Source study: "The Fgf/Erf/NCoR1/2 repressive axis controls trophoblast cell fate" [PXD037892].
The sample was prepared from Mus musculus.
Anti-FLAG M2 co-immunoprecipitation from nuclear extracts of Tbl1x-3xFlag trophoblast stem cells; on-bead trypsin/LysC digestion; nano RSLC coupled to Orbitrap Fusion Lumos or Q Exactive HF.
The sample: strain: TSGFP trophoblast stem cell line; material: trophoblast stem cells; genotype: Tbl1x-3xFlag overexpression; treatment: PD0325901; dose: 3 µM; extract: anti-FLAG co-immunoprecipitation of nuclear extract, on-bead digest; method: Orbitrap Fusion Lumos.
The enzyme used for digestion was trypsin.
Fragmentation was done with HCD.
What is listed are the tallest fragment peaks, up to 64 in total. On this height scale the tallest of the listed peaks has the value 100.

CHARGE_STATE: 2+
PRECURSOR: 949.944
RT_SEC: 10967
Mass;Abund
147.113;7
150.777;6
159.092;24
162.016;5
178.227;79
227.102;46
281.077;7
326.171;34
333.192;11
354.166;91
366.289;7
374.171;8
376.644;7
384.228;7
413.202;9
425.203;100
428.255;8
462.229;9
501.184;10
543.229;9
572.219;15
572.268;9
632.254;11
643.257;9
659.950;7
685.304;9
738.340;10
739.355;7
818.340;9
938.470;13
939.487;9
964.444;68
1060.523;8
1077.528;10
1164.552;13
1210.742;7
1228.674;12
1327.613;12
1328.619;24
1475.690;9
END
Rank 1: [-17.0265]-QEIAFYSLPEFEEWK
Conf.: 99%
Modifications: cyclisation to pyroglutamate on the N-terminus
Elemental formula: C92H123N17O27
Backbone bonds with an ion: 10 of 14
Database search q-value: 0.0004
Assignments: y(1) (147.11), y(2) (333.19), y(3) (462.23), y(5) (738.34), y(7) (964.44), y(8) (1077.53), y(9) (1164.55), y(10) (1327.61), b(3) (354.17), b(4) (425.20), b(5) (572.27), a(3) (326.17), int PE (227.10), int PEF (374.17), int PEFEE (632.25), int PEFEEW (818.34), immonium W (159.09)